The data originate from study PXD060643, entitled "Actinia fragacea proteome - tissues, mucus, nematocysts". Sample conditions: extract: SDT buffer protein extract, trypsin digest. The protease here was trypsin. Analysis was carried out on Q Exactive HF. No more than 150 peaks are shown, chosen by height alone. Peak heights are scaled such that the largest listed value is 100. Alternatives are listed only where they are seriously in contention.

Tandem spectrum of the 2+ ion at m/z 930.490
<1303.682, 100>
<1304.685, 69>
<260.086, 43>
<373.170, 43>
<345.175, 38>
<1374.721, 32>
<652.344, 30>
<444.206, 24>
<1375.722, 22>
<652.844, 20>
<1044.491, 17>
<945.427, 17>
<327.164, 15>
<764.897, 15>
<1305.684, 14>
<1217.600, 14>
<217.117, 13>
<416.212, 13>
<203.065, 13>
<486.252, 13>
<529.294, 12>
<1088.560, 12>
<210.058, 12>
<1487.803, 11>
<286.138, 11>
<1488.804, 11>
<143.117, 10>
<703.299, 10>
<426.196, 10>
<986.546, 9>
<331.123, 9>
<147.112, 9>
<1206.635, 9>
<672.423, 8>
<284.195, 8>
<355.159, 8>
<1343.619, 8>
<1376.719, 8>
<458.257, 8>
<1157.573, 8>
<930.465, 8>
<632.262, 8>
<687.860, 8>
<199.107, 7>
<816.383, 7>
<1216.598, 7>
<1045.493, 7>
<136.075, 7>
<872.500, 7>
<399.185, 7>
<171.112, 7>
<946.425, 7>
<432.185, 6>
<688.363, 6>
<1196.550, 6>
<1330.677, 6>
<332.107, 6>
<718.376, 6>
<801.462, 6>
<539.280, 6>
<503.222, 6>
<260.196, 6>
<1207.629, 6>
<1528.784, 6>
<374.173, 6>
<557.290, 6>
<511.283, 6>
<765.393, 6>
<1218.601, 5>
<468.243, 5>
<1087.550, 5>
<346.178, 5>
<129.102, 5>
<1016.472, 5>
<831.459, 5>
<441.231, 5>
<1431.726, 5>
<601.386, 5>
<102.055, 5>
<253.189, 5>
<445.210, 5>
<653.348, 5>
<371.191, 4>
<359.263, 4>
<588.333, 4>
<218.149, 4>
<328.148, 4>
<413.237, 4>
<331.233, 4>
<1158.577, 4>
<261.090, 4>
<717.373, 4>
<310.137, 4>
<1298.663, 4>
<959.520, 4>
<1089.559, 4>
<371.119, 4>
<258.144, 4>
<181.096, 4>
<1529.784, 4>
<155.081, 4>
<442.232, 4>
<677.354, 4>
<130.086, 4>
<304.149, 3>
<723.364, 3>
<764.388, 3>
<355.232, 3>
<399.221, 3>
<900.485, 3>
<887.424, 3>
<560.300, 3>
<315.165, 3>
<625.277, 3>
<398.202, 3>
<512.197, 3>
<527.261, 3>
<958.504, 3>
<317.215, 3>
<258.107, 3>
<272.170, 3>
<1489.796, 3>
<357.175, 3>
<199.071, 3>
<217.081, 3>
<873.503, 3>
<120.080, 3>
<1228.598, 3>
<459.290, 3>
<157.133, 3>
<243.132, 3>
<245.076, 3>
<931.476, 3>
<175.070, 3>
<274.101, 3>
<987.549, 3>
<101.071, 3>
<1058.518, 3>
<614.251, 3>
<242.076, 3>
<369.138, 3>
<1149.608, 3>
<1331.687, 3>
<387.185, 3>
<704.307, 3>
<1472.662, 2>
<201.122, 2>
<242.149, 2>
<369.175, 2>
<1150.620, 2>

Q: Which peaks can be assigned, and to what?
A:
  147.112 y1 +K
  260.196 y2 +L
  359.263 y3 +V
  601.386 y5 +LE
  672.423 y6 +A
  801.462 y7 +E
  872.500 y8 +A
  986.546 y9 +N
  1149.608 y10 +Y
  1206.635 y11 +G
  1303.682 y12 +P
  652.344 y12++
  1374.721 y13 +A
  687.860 y13++
  1487.803 y14 +I
  203.065 b2 +SD
  260.086 b3 +G
  373.170 b4 +I
  486.252 b5 +I
  557.290 b6 +A
  129.102 y1-H2O
  130.086 y1-NH3
  242.076 b3-H2O
  355.159 b4-H2O
  468.243 b5-H2O
  539.280 b6-H2O
  175.070 a2
  345.175 a4
  458.257 a5
  529.294 a6
  143.117 GI-CO internal
  155.081 PG internal
  171.112 GI internal
  243.132 LE internal
  284.195 GII internal
  286.138 DGI internal
  355.232 GIIA internal
  399.221 DGII internal
  413.237 ALEV internal
  432.185 PGYN internal
  503.222 PGYNA internal
  632.262 PGYNAE internal
  102.055 immonium E
  136.075 immonium Y
  261.090 b3 13C
  346.178 a4 13C
  374.173 b4 13C
  652.844 y12++ 13C
  653.348 y12++ 13C2
  688.363 y13++ 13C
  873.503 y8 13C
  987.549 y9 13C
  1150.620 y10 13C
  1207.629 y11 13C
  1304.685 y12 13C
  1305.684 y12 13C2
  1375.722 y13 13C
  1376.719 y13 13C2
  1488.804 y14 13C
  1489.796 y14 13C2

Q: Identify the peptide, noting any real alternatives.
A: SDGIIAPGYNAEALEVLK
Confidence: near certain

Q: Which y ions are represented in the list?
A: y1, y2, y3, y5, y6, y7, y8, y9, y10, y11, y12, y13 and y14.

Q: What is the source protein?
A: Bifunctional purine biosynthesis protein ATIC (LOC116304669, A0A6P8ITK9, Actinia tenebrosa), residues 342 to 359.